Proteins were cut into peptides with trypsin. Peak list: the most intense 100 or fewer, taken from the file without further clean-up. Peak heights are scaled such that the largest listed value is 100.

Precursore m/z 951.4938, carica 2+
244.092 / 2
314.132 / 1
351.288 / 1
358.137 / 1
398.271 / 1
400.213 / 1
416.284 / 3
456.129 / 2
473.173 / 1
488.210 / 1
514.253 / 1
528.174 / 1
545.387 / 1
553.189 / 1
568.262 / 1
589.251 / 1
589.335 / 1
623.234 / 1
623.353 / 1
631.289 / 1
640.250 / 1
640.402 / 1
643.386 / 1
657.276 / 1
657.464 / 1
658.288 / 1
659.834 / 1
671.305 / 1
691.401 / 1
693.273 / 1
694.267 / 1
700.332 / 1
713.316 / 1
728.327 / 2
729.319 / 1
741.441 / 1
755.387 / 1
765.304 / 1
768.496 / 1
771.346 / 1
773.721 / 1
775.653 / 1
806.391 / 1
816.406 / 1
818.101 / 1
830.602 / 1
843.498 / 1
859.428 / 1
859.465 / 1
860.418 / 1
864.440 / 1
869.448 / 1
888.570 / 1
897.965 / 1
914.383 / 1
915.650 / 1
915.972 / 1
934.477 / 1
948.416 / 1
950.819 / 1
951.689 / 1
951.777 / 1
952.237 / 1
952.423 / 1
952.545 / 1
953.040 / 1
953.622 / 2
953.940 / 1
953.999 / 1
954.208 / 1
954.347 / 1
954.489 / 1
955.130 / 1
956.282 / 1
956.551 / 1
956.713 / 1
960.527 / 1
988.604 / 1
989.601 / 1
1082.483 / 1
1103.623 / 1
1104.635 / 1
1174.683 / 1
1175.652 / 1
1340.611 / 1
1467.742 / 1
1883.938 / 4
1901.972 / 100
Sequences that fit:
#1 ALNENDAADTTEIKGLVK, 0.90
PTMs: none | Chemical formula: C80H136N22O31 | Calculated mass: 1900.9742 Da | Explained intensity: 67% | Backbone bonds with an ion: 8 of 17 | Order not fixed by the main ion series: N3-D6, T10-E12, I13-K14, G15-K18
Assigned peaks: 416.284 -> y4+, 657.464 -> y6+, 988.604 -> y9+, 1103.623 -> y10+, 1174.683 -> y11+, 623.353 -> y12++, 859.428 -> y16++, 915.972 -> y17++, 657.276 -> b6+, 728.327 -> b7+, 914.383 -> b9+, 398.271 -> y4-H2O+, 768.496 -> y7-H2O+, 640.250 -> b6-NH3+, 1340.611 -> b13-H2O+, 869.448 -> b17-H2O++, 1901.972 -> parent+, 989.601 -> y9+ iso1